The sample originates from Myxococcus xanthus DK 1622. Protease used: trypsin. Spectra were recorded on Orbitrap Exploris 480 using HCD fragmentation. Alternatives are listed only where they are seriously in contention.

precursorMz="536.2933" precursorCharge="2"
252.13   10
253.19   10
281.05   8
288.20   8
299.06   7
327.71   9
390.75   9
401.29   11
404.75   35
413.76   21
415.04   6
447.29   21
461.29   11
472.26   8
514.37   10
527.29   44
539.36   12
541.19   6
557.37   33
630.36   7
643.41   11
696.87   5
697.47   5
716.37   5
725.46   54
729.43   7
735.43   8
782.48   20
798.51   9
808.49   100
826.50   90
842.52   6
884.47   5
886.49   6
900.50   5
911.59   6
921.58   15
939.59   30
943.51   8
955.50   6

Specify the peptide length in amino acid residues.
Residues: 9.

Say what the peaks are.
288.20 → y2
401.29 → y3
472.26 → y8++
514.37 → y4
527.29 → prec-H2O++
541.19 → b5-NH3
643.41 → y5
886.49 → y7
943.51 → y8

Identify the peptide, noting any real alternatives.
1. QGDQELLIR, 99%

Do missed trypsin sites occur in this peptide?
No.

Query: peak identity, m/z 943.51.
At m/z 943.51: y8, corresponding to the last 8 residues (GDQELLIR), charge 1+.

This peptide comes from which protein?
Heavy metal efflux pump, CzcA family (MXAN_7437, Q1CVN1), residues 220 to 228.

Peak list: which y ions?
y2, y3, y4, y5, y7 and y8.